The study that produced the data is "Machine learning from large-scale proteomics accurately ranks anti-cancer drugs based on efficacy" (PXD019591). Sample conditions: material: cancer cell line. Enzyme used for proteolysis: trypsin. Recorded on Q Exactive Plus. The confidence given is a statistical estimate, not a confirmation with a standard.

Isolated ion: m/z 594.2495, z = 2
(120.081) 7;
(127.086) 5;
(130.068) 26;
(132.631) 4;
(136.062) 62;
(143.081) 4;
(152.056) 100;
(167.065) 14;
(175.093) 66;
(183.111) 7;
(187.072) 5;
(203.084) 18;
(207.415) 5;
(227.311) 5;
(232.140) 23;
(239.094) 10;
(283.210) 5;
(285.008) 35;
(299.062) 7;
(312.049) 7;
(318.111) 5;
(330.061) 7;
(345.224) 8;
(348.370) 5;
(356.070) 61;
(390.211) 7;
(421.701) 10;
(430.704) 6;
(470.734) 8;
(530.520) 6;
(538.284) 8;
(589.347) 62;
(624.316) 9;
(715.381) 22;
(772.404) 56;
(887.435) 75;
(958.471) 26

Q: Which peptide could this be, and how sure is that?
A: MADGGS(+79.97)PFLGR (prob. 0.99)

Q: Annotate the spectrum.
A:
immonium F: 120.081
a2: 175.093
internal AD: 187.072
b2: 203.084
y2: 232.140
b3: 318.111
y3: 345.224
y5: 589.347
y7-H3PO4: 715.381
y8-H3PO4: 772.404
y9-H3PO4: 887.435
y10-H3PO4: 958.471

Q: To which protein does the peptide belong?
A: Vinexin (SORBS3, O60504), residues 343 to 353.

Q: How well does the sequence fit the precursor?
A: From the calculated m/z, 594.2494, an error of +0.2 ppm follows.